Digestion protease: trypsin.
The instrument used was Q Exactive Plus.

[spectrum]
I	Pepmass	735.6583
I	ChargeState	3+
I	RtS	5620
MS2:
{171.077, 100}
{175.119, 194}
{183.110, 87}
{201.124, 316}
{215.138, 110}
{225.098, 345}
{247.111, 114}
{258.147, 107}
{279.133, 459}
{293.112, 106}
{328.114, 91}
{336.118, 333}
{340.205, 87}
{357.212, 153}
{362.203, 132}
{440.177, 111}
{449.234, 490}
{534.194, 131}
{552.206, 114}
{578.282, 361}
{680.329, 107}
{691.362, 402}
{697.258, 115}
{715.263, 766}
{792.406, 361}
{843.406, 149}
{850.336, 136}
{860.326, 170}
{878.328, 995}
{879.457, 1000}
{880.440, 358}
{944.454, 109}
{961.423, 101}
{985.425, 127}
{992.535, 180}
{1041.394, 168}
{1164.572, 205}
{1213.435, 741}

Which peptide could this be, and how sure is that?
HSPDDYYYGDISTLESSQK (prob. 99%)

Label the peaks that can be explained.
ion	m/z
y(3)+	362.203
y(4)+	449.234
y(5)+	578.282
y(6)+	691.362
y(7)+	792.406
y(9)+	992.535
y(11)+	1164.572
b(2)+	225.098
b(5)+	552.206
b(6)+	715.263
b(7)+	878.328
b(8)+	1041.394
b(10)+	1213.435
y(2)-NH3+	258.147
b(5)-H2O+	534.194
b(6)-H2O+	697.258
b(7)-H2O+	860.326
a(7)+	850.336
int(IS)	201.124
int(TL)	215.138
int(PDD)	328.114
int(YGD)	336.118

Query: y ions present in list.
y3, y4, y5, y6, y7, y9 and y11.

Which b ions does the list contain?
b2, b5, b6, b7, b8 and b10.

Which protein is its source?
High mobility group protein 2-like 1 (Hmgxb4, Q80Y32), residues 78 to 96.